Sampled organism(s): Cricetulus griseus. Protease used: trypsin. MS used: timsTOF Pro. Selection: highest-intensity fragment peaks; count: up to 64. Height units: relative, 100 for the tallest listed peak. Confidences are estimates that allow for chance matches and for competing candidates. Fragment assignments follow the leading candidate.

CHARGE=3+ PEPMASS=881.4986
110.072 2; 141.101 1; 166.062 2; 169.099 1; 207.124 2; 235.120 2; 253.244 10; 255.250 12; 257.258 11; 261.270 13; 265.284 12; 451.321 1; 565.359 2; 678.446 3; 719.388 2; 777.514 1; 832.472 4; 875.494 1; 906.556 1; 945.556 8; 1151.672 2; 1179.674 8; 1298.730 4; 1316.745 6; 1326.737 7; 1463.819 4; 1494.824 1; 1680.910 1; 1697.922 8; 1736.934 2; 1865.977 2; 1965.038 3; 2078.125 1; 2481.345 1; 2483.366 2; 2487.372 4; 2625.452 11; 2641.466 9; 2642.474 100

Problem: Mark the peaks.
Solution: 110.07 immonium H | 451.32 y(1)+ | 565.36 y(2)+ | 678.45 y(3)+ | 719.39 b(4)+ | 777.51 y(4)+ | 832.47 b(5)+ | 875.49 p-H2O+++ | 906.56 y(5)+ | 945.56 b(6)+ | 1151.67 a(8)+ | 1179.67 b(8)+ | 1298.73 y(9)-H2O+ | 1316.75 y(9)+ | 1326.74 b(9)+ | 1463.82 y(10)+ | 1494.82 b(11)+ | 1680.91 y(12)-NH3+ | 1697.92 y(12)+ | 1736.93 b(13)+ | 1865.98 b(14)+ | 1965.04 b(15)+ | 2078.13 b(16)+ | 2642.47 p+

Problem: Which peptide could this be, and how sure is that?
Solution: (tmtpro)-LDGEIIPHFPANQEVLNK(tmtpro) (99%)